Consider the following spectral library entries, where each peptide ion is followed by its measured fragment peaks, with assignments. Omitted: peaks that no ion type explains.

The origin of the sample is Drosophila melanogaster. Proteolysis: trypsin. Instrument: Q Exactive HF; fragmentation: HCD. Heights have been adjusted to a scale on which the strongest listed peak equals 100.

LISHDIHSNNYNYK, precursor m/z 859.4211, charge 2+
peak(746.338, 100) y(12)++
peak(566.297, 99) b(5)+
peak(902.398, 82) y(7)+
peak(1039.465, 80) y(8)+
peak(1267.576, 76) y(10)+
peak(310.177, 61) y(2)+
peak(1152.542, 59) y(9)+
peak(340.126, 59) internal SHD
peak(199.181, 45) a(2)+
peak(815.379, 44) y(6)+
peak(1491.656, 43) y(12)+
peak(424.215, 40) y(3)+
peak(679.382, 40) b(6)+
peak(704.831, 37) b(12)++
peak(453.208, 36) internal ISHD
peak(702.815, 33) y(11)++
peak(1408.681, 32) b(12)+
peak(816.435, 31) b(7)+
peak(647.819, 31) b(11)++
peak(227.176, 31) b(2)+
peak(225.098, 30) internal SH
peak(850.402, 30) parent-H2O++
peak(407.195, 19) y(3)-NH3+
peak(136.078, 16) immonium Y
Chance of being right: 99%